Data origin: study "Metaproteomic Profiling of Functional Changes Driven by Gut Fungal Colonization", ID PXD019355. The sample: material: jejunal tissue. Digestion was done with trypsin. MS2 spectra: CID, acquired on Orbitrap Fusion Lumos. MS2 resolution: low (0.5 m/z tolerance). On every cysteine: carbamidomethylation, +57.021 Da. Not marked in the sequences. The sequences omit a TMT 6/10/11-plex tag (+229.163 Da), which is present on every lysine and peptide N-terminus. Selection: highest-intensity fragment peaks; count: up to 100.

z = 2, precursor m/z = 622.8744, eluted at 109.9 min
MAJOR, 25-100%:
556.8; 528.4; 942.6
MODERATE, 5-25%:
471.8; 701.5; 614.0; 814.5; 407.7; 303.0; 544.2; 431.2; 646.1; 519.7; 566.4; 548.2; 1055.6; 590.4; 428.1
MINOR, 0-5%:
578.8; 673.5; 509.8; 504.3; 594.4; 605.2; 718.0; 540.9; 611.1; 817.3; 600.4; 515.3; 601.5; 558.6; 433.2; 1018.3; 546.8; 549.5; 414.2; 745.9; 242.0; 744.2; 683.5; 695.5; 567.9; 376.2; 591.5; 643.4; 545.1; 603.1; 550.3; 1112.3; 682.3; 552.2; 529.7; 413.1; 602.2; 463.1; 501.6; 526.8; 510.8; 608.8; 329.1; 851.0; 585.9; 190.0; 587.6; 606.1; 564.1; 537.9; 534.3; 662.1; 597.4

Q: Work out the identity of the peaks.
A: y3+ +LGN 303.0 | y4+ +Q 431.2 | y5+ +L 544.2 | y8+ +SSV 817.3 | b2+ +VV 428.1 | b3+ +S 515.3 | b5+ +SV 701.5 | b6+ +L 814.5 | b7+ +Q 942.6 | b8+ +L 1055.6 | y4-NH3+ 414.2 | prec-H2O++ 614.0 | y5+ M+1 545.1

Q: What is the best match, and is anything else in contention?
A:
1) VVSSVLQLGN	99%

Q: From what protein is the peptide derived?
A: Myosin-11 (Myh11, O08638), residues 349 to 358.

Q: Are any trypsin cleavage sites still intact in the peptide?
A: Zero missed sites.

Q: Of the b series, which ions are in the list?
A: b2, b3, b5, b6, b7 and b8.